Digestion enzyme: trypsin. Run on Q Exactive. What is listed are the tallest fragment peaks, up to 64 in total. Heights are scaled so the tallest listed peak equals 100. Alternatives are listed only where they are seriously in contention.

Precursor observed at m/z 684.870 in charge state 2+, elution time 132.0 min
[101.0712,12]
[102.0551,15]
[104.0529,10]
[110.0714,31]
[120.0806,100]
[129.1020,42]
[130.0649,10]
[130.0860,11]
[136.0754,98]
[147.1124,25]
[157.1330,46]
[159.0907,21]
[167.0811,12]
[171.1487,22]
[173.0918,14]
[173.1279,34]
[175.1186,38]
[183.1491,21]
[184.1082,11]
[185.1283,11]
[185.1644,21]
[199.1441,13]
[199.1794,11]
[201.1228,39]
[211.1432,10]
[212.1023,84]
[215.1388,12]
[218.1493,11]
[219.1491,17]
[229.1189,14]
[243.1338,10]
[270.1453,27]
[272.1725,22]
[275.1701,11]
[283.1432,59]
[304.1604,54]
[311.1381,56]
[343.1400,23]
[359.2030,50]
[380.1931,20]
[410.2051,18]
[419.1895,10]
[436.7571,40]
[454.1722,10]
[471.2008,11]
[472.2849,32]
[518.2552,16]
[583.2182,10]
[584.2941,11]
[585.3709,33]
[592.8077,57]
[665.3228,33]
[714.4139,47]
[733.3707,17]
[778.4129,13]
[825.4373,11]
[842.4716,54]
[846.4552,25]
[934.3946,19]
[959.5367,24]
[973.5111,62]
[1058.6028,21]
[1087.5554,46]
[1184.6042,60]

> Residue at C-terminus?
Arginine [R].

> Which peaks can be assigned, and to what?
y1 +R = 175.1186 | y2 +P = 272.1725 | y3 +S = 359.2030 | y4 +L = 472.2849 | y5 +L = 585.3709 | y6 +E = 714.4139 | y7 +Q = 842.4716 | y8 +M = 973.5111 | y9 +N = 1087.5554 | y10 +P = 1184.6042 | y10++ = 592.8077 | b2 +AI = 185.1283 | y7-NH3 = 825.4373 | y10-NH3++ = 584.2941 | a2 = 157.1330 | internal PNM = 343.1400 | internal PNMQ = 471.2008 | Q immonium = 101.0712 | E immonium = 102.0551 | M immonium = 104.0529

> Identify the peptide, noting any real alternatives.
AIPNMQELLSPR (99%)

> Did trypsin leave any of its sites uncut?
The peptide contains none.

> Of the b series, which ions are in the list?
b2.

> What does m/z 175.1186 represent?
m/z 175.1186: y1, the last residue (R), charge 1+.